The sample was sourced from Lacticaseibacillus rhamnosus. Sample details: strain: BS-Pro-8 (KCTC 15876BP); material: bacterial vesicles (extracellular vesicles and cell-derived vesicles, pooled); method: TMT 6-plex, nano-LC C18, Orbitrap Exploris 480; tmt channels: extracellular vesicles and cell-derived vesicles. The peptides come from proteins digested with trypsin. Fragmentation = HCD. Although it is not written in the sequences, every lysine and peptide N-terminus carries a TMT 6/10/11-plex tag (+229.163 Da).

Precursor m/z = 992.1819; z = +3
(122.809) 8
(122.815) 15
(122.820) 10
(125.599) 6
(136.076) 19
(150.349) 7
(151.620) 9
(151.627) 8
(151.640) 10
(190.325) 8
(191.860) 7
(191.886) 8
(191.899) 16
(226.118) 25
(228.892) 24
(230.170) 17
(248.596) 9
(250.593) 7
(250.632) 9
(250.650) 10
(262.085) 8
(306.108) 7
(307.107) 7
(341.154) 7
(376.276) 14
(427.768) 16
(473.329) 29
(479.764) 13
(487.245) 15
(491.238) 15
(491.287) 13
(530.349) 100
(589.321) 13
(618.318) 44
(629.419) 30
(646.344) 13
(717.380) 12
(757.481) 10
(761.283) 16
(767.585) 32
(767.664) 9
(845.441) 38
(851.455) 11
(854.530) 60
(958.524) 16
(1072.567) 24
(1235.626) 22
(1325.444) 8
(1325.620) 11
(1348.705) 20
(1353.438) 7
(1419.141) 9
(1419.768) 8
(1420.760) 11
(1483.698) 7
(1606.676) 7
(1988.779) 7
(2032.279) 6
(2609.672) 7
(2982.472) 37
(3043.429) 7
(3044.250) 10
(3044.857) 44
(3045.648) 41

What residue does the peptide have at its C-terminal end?
That is lysine (K).

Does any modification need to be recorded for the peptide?
No, none to report.

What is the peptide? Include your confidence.
  DMIGAQLNYLATADENGNPQVGPK | 0.99

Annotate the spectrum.
530.35 -> y3; 854.53 -> y6; 845.44 -> b6; 629.42 -> y4; 473.33 -> y2; 226.12 -> int(PQ); 1072.57 -> b8; 1235.63 -> b9; 1348.71 -> b10; 136.08 -> Y immonium; 230.17 -> tag ion; 958.52 -> b7; 427.77 -> y6++; 376.28 -> y1; 646.34 -> b4; 589.32 -> b3; 717.38 -> b5; 1420.76 -> b11 isotope; 757.48 -> y5; 1419.77 -> b11

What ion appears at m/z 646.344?
That's b4 at m/z 646.344, in other words the first 4 residues (DMIG), charge 1+.